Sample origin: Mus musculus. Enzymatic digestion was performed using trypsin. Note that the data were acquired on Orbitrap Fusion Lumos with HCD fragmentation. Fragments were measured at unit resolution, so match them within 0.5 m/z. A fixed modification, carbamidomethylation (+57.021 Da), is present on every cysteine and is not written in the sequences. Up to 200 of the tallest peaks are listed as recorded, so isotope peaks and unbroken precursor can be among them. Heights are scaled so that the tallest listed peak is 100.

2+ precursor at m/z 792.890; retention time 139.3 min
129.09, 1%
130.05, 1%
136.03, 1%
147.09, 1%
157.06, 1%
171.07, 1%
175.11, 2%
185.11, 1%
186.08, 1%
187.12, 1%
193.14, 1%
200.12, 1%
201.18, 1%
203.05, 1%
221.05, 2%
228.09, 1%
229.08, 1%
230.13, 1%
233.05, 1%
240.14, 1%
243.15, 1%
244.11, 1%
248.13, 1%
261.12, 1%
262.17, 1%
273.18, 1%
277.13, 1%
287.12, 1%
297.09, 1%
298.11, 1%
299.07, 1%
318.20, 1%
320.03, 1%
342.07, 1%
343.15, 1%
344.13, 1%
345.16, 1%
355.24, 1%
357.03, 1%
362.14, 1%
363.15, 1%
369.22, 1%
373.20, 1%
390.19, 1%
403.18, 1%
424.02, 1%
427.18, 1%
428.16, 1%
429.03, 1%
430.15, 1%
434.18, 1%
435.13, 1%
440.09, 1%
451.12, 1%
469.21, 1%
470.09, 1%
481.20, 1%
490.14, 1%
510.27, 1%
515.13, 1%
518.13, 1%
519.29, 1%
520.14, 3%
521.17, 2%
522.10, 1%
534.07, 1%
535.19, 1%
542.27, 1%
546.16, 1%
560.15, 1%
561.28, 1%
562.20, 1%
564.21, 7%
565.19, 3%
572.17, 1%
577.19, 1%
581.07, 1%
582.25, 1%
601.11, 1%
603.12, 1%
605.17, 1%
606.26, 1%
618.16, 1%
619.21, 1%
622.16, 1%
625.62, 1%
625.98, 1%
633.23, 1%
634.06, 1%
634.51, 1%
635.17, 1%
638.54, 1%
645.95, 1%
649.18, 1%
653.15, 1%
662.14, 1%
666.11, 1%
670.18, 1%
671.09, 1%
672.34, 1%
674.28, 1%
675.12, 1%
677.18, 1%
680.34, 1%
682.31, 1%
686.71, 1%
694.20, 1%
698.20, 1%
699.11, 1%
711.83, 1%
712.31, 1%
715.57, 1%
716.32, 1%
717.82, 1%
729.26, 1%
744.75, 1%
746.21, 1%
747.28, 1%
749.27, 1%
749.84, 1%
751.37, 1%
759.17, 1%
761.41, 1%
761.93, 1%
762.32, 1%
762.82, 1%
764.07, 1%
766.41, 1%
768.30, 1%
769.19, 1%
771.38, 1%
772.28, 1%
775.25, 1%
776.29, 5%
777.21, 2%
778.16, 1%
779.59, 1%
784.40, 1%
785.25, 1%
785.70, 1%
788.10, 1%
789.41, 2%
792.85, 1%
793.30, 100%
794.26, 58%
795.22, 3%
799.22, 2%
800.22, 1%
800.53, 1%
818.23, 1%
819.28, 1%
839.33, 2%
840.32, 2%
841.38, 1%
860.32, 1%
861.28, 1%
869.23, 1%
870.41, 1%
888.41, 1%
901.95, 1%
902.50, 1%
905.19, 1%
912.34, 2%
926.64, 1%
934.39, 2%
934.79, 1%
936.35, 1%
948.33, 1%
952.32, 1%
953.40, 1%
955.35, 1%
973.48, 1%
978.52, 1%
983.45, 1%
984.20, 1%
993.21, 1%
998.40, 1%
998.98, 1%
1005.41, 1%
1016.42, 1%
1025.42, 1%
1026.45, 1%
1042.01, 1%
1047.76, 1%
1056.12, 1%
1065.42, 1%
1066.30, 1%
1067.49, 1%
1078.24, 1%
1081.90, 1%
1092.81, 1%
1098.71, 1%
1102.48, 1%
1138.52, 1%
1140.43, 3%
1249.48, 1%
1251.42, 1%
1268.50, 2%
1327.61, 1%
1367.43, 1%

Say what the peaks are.
y1 at 147.09, y3 at 362.14, y5 at 518.13, y7 at 768.30, y8 at 839.33, y9 at 952.32, y10 at 1065.42, b4 at 373.20, b5 at 520.14, b6 at 633.23, b7 at 746.21, y1-H2O at 129.09, y7-NH3 at 751.37, b3-H2O at 298.11, b7-NH3 at 729.26, b8-H2O at 799.22, imm. Y at 136.03, b6 M+1 at 634.06, y7 M+1 at 769.19, b8-H2O M+1 at 800.22

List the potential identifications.
[Gln->pyro-Glu]-QFGGM[Oxidation]LLAYSGVQSK (confidence 0.99)

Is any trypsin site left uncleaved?
Zero.

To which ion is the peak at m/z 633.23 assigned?
You are looking at b6 at m/z 633.23, which corresponds to the first 6 residues (QFGGML), charge 1+.

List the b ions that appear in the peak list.
b4, b5, b6 and b7.

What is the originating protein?
Calcium uptake protein 1, mitochondrial (Micu1, Q8VCX5), residues 328 to 342.